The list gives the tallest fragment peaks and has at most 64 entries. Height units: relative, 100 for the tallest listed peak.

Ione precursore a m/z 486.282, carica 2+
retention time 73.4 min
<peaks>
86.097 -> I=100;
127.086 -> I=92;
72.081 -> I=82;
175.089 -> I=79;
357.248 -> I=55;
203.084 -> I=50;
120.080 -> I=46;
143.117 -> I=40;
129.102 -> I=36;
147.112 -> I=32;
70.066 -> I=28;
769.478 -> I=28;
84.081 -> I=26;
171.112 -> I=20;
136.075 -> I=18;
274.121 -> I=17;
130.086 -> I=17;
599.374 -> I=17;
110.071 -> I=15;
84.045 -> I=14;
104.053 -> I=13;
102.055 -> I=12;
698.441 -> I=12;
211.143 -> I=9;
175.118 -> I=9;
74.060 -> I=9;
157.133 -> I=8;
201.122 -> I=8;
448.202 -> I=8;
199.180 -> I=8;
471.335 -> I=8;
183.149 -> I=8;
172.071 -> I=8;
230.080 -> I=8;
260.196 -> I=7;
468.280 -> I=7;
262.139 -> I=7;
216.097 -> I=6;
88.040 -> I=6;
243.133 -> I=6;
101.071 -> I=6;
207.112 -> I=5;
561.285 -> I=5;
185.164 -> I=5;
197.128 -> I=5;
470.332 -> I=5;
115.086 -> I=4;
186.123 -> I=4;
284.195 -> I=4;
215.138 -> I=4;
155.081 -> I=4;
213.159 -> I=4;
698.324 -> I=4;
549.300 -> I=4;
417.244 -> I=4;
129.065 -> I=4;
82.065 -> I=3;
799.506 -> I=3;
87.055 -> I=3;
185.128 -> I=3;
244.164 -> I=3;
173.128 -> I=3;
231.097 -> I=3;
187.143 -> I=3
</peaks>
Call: AMAVLEPLK
ID confidence: firm, 99%
Mods: none
Formula: C44H78N10O12S
Theoretical neutral mass: 970.5521 Da
Share of listed intensity explained: 68%
Backbone bonds with an ion: 6 of 8
Source protein: Glutamine--tRNA ligase (QARS1, A0A671WX03)
Position in protein: 567-575
Stretches of unproven order: A1-M2, L5-E6
Interpreted peaks:
<peaks>
86.097 -> I=100 "imm(L/I)";
127.086 -> I=92 "none";
72.081 -> I=82 "imm(V)";
175.089 -> I=79 "a2";
357.248 -> I=55 "y3";
203.084 -> I=50 "b2";
120.080 -> I=46 "none";
143.117 -> I=40 "int. AV-28";
129.102 -> I=36 "y1-18";
147.112 -> I=32 "y1";
70.066 -> I=28 "imm(P)";
769.478 -> I=28 "y7";
84.081 -> I=26 "imm(K-17)";
171.112 -> I=20 "int. AV";
136.075 -> I=18 "none";
274.121 -> I=17 "b3";
130.086 -> I=17 "y1-17";
599.374 -> I=17 "y5";
110.071 -> I=15 "none";
84.045 -> I=14 "imm(E-18)";
104.053 -> I=13 "imm(M)";
102.055 -> I=12 "imm(E)";
698.441 -> I=12 "y6";
211.143 -> I=9 "int. PL";
175.118 -> I=9 "none";
74.060 -> I=9 "none";
157.133 -> I=8 "none";
201.122 -> I=8 "none";
448.202 -> I=8 "none";
199.180 -> I=8 "none";
471.335 -> I=8 "none";
183.149 -> I=8 "int. PL-28";
172.071 -> I=8 "none";
230.080 -> I=8 "none";
260.196 -> I=7 "y2";
468.280 -> I=7 "y4-18";
262.139 -> I=7 "none";
216.097 -> I=6 "none";
88.040 -> I=6 "none";
243.133 -> I=6 "int. LE";
101.071 -> I=6 "none";
207.112 -> I=5 "none";
561.285 -> I=5 "none";
185.164 -> I=5 "int. VL-28";
197.128 -> I=5 "none";
470.332 -> I=5 "none";
115.086 -> I=4 "none";
186.123 -> I=4 "none";
284.195 -> I=4 "int. AVL";
215.138 -> I=4 "int. LE-28";
155.081 -> I=4 "none";
213.159 -> I=4 "int. VL";
698.324 -> I=4 "none";
549.300 -> I=4 "none";
417.244 -> I=4 "none";
129.065 -> I=4 "none";
82.065 -> I=3 "none";
799.506 -> I=3 "none";
87.055 -> I=3 "none";
185.128 -> I=3 "none";
244.164 -> I=3 "none";
173.128 -> I=3 "none";
231.097 -> I=3 "none";
187.143 -> I=3 "none"
</peaks>

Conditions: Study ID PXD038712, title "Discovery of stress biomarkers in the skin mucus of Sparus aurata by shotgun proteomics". The specimen is from Sparus aurata. Recorded for this sample: material: skin mucus; treatment: hypoxia. Proteolytic enzyme: trypsin. Measured on Q Exactive.